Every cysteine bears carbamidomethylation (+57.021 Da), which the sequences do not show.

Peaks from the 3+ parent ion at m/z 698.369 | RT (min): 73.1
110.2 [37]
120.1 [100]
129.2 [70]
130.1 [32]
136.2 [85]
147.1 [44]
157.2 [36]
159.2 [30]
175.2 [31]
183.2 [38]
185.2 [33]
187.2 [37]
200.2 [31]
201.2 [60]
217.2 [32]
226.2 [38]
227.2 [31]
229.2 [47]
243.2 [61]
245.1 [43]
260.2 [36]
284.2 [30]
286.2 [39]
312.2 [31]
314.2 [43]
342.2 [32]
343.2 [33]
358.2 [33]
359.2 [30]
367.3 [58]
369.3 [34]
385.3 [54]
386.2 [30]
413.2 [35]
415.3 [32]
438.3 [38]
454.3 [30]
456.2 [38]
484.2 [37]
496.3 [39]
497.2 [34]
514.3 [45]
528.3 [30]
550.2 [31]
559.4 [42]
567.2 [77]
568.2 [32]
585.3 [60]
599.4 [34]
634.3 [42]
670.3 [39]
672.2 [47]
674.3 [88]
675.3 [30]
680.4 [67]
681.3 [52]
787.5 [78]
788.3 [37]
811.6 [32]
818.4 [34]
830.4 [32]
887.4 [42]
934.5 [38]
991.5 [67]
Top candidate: IDNKPGYVNTGFIDAEVLK
How sure: firm
Mods: none; Monoisotopic mass: 2092.0841 Da; Share of listed intensity explained: 31%; Bonds covered: 11 of 18; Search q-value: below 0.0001; Precursor neutral mass: 2092.085 Da
Peak assignments: imm. F = 120.1, y6 = 674.3, imm. Y = 136.2, y7 = 787.5, y9 = 991.5, a2 = 201.2, b2 = 229.2, y1 = 147.1, b8 = 887.4, y5 = 559.4, y9²⁺ = 496.3, y8 = 934.5, y2 = 260.2, b3 = 343.2, y3 = 359.2, y6 iso1 = 675.3

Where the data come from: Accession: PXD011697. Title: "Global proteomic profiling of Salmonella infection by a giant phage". The sample comes from Salmonella phage SPN3US. Experimental condition: material: cells; medium: M9CA medium with glucose. The protein sample was treated with trypsin for digestion. The instrument used was Orbitrap Fusion Lumos. Fragment m/z values are accurate only to about 0.5.